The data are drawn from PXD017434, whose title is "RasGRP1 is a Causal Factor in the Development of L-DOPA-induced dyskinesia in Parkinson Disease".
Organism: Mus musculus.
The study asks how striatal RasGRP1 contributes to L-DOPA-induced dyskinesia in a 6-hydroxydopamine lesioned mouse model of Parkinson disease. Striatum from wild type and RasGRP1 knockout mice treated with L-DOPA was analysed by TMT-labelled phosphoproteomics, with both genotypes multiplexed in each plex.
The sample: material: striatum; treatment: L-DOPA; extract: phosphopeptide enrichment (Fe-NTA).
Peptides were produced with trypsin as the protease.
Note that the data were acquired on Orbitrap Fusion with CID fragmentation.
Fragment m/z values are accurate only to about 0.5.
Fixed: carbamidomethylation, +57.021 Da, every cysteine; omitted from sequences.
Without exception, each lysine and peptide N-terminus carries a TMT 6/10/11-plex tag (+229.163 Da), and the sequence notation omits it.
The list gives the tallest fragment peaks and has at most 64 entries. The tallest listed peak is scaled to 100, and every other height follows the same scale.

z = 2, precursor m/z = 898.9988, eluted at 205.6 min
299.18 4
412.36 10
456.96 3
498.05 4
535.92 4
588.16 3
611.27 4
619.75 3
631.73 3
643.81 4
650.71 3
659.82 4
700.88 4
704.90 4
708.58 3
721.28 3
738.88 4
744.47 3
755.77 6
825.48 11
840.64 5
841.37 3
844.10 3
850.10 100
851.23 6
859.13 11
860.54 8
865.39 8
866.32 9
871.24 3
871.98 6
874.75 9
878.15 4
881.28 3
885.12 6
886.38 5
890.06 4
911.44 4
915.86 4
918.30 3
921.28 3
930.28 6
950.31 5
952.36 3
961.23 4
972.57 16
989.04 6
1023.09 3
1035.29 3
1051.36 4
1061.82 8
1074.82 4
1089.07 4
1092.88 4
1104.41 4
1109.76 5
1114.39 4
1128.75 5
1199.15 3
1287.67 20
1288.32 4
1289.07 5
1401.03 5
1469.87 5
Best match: S[+79.9663]LPAFPTYLPLIR
Reliability: very high, 99%
Modifications: phosphorylation on S1
Precursor error: -0.6 ppm
Matched intensity: 39%
Backbone bonds with an ion: 3 of 12
From protein: Lysosomal-trafficking regulator (Lyst, P97412)
Protein positions: 2099-2111
Organism: Mus musculus
Precursor neutral mass: 1795.983 Da
Assignments: b2-H3PO4 at 412.36 | y5 at 611.27 | b5 at 825.48 | precursor-H3PO4 2+ at 850.10 | precursor-H2O 2+ at 890.06 | y8 at 972.57 | y11 at 1287.67